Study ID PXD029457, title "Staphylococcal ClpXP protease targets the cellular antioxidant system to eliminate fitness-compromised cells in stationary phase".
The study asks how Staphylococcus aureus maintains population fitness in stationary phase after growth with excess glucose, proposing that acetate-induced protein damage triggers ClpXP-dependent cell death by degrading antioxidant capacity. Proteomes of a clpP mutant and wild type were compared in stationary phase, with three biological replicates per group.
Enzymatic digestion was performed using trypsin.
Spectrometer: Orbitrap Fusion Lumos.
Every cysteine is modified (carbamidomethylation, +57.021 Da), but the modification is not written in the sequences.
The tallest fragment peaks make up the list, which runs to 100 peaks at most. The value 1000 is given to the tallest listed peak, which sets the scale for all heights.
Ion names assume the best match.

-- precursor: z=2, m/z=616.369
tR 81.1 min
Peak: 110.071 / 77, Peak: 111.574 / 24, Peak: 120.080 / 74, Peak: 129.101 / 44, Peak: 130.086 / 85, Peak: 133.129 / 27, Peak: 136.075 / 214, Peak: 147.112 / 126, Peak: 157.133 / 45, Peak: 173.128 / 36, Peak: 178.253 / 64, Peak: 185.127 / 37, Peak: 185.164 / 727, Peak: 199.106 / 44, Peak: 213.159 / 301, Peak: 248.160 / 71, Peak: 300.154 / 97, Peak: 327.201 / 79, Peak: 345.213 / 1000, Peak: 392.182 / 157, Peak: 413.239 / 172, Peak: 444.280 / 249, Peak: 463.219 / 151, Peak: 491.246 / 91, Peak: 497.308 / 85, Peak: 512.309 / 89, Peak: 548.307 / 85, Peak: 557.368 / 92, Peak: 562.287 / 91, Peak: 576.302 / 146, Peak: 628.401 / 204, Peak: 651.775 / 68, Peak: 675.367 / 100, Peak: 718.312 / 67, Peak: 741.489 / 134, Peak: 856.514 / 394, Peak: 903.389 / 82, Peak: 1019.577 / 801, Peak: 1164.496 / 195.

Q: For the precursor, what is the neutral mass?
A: 1230.723 Da, obtained as 2 × (m/z − 1.00728).

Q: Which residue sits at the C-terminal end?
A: Lysine, symbol K.

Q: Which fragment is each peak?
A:
147.112 → y1
248.160 → y2
345.213 → y3
444.280 → y4
557.368 → y5
628.401 → y6
741.489 → y7
856.514 → y8
1019.577 → y9
213.159 → b2
491.246 → b4
675.367 → b6
129.101 → y1-H2O
130.086 → y1-NH3
327.201 → y3-H2O
185.164 → a2
157.133 → LA-CO internal
185.127 → LA internal
199.106 → PT internal
300.154 → DLA internal
392.182 → LYD internal
413.239 → DLAI internal
463.219 → YDLA internal
136.075 → imm Y

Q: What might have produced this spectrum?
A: VLYDLAIVPTK
Match confidence: confident

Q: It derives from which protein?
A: Leucine--tRNA ligase (leuS, A0A0D6HGQ8), residues 548 to 558.

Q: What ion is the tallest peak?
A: It is y3 at m/z 345.213: the last 3 residues (PTK), charge 1+.